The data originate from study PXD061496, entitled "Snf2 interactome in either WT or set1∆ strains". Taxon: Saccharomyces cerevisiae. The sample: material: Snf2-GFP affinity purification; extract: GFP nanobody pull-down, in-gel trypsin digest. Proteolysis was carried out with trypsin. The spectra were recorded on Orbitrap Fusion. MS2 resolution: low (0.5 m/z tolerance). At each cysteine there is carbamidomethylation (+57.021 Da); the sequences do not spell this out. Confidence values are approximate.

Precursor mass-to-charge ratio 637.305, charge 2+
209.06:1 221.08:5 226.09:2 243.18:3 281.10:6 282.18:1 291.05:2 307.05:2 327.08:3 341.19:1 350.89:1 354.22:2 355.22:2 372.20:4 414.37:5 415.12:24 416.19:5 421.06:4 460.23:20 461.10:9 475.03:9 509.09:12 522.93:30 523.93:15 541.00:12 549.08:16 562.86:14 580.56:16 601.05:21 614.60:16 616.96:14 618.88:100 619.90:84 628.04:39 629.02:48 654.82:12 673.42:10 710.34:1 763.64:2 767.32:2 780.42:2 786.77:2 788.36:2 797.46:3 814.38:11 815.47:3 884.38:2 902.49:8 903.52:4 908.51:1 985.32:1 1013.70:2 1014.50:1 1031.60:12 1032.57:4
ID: NKENDNVPST[+27.9949]K 45% / NKENDNVPS[+27.9949]TK 45%
The peaks do not settle the modification site.
Source protein: Transcription regulatory protein SNF12 (SNF12, P53628); Protein positions: 191-201
Marked peaks, taking the likeliest candidate:
209.06 1 ?
221.08 5 ?
226.09 2 b2-NH3
243.18 3 b2
281.10 6 ?
282.18 1 ?
291.05 2 ?
307.05 2 ?
327.08 3 ?
341.19 1 ?
350.89 1 ?
354.22 2 b3-H2O
355.22 2 ?
372.20 4 b3
414.37 5 ?
415.12 24 ?
416.19 5 ?
421.06 4 ?
460.23 20 y4
461.10 9 ?
475.03 9 ?
509.09 12 ?
522.93 30 ?
523.93 15 ?
541.00 12 ?
549.08 16 ?
562.86 14 ?
580.56 16 y10²⁺
601.05 21 ?
614.60 16 ?
616.96 14 ?
618.88 100 ?
619.90 84 ?
628.04 39 precursor-H2O²⁺
629.02 48 ?
654.82 12 ?
673.42 10 y6
710.34 1 ?
763.64 2 ?
767.32 2 ?
780.42 2 ?
786.77 2 ?
788.36 2 ?
797.46 3 b7-NH3
814.38 11 b7
815.47 3 b7+i
884.38 2 ?
902.49 8 y8
903.52 4 y8+i
908.51 1 ?
985.32 1 ?
1013.70 2 ?
1014.50 1 ?
1031.60 12 y9
1032.57 4 y9+i